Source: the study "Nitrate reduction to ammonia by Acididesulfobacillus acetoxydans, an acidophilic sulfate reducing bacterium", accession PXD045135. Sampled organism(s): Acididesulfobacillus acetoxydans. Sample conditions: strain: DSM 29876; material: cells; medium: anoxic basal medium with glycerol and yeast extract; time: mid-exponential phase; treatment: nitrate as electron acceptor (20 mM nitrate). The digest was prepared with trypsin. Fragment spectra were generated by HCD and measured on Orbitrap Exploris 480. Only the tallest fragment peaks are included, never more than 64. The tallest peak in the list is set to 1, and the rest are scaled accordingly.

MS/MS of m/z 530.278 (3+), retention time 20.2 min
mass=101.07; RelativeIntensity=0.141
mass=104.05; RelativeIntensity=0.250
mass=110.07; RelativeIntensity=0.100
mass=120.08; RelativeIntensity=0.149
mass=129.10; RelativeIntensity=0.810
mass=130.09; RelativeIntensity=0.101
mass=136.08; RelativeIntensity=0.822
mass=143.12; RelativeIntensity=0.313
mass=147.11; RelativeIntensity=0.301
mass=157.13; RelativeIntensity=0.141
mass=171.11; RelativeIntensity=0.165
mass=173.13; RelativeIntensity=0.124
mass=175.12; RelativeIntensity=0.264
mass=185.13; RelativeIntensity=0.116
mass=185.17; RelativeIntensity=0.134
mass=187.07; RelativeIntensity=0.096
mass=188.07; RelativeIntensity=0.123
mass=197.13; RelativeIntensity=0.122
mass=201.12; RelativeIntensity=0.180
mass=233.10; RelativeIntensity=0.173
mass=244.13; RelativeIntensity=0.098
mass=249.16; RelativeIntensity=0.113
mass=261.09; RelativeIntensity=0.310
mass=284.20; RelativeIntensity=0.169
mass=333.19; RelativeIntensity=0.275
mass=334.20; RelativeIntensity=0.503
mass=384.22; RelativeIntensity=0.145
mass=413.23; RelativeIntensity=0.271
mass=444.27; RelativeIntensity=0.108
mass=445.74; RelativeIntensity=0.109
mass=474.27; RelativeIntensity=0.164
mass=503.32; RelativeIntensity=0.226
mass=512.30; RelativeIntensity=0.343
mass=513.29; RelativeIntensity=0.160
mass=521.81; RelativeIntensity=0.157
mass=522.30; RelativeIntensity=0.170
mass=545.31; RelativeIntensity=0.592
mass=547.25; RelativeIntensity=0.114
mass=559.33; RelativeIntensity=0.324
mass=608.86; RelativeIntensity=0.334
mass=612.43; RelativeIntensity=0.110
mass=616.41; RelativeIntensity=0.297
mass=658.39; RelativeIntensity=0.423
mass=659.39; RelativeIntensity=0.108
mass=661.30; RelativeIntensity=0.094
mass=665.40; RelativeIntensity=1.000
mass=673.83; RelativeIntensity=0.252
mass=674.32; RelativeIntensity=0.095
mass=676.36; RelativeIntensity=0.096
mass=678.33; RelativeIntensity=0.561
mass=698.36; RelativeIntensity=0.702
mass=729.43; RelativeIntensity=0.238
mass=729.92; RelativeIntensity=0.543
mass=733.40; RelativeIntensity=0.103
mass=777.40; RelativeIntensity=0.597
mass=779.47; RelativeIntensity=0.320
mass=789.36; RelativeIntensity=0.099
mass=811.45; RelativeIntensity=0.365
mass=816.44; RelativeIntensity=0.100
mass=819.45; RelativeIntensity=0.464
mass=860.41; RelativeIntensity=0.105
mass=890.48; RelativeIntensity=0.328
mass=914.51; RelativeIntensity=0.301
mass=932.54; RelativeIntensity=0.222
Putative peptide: GAM(ox)SLAQGGAALANNVK
Probability correct: 99%
Competing matches: n/a
PTMs: oxidation on M3 | Molecular formula: C65H113N21O23S | Monoisotopic mass: 1587.8039 Da | Matched intensity: 22% | Bonds covered: 8 of 16 | Protein match: Glycine zipper (DEACI_1044, A0A8S0WWR1) | Protein positions: 44-60 | Residues the ladder does not order: G1-A6, N14-V16
Peak labels: 101.07: a2; 104.05: imm(M); 129.10: y1-H2O; 130.09: y1-NH3; 147.11: y1; 474.27: y4; 545.31: y5; 547.25: b6; 658.39: y6; 729.43: y7; 789.36: b9; 860.41: b10; 914.51: y10